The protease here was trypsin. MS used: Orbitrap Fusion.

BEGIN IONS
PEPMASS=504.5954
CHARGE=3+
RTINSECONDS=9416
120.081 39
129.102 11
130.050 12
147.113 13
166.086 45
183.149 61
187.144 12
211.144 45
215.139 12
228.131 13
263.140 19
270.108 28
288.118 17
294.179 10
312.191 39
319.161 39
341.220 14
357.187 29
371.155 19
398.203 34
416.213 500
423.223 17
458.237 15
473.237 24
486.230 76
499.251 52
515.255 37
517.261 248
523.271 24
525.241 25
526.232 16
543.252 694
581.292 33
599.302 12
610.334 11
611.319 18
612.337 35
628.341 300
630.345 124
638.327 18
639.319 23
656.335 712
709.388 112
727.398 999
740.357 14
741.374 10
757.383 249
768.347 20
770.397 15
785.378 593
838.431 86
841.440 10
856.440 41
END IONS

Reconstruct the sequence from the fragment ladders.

The neutral mass is 1510.764 Da for the 3+ precursor at m/z 504.5954.

y-ion ladder, read starting at the C-terminus, from H2O plus a proton (19.018):
y1 147.113: +128.095 = K
y3 319.161: +172.048 = possibly D + G (order not shown)
y4 416.213: +97.052 = P
y5 517.261: +101.048 = T
y6 630.345: +113.084 = L/I
y7 727.398: +97.053 = P
y8 856.440: +129.042 = E
Gap between the last y ion and the whole peptide (MH+): 655.33 = an unread stretch

b ions read from the N-terminal end; the starting point is a proton (1.007):
b ion 357.187: +356.180 = an unread stretch
b ion 486.230: +129.043 = E
b ion 543.252: +57.022 = G
b ion 656.335: +113.083 = L/I
b ion 785.378: +129.043 = E

Together the steps give <gap 356.180>EGLEPLTP<gap 172.048>K, with each open stretch written as its mass. Mass does not tell L from I, so L stands for either.

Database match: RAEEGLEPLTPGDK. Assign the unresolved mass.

Gap 356.180 -> RAE (356.181)
Gap 172.048 -> GD (172.048)
Whole peptide: calculated 1510.763 Da, measured 1510.764.

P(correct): 99%
Annotated peaks: [(129.10, "y1-H2O"), (147.11, "y1"), (183.15, "internal PL-CO"), (187.14, "internal LT-CO"), (211.14, "internal PL"), (215.14, "internal LT"), (270.11, "internal PGD"), (294.18, "internal PLT-H2O"), (312.19, "internal PLT"), (319.16, "y3"), (357.19, "b3"), (371.16, "internal TPGD"), (398.20, "y4-H2O"), (416.21, "y4"), (458.24, "a4"), (486.23, "b4"), (499.25, "y5-H2O"), (515.26, "a5"), (517.26, "y5"), (525.24, "b5-H2O"), (543.25, "b5"), (581.29, "internal PLTPGD"), (612.34, "y6-H2O"), (628.34, "a6"), (630.35, "y6"), (638.33, "b6-H2O"), (656.34, "b6"), (709.39, "y7-H2O"), (727.40, "y7"), (757.38, "a7"), (768.35, "b7-NH3"), (785.38, "b7"), (838.43, "y8-H2O"), (856.44, "y8")]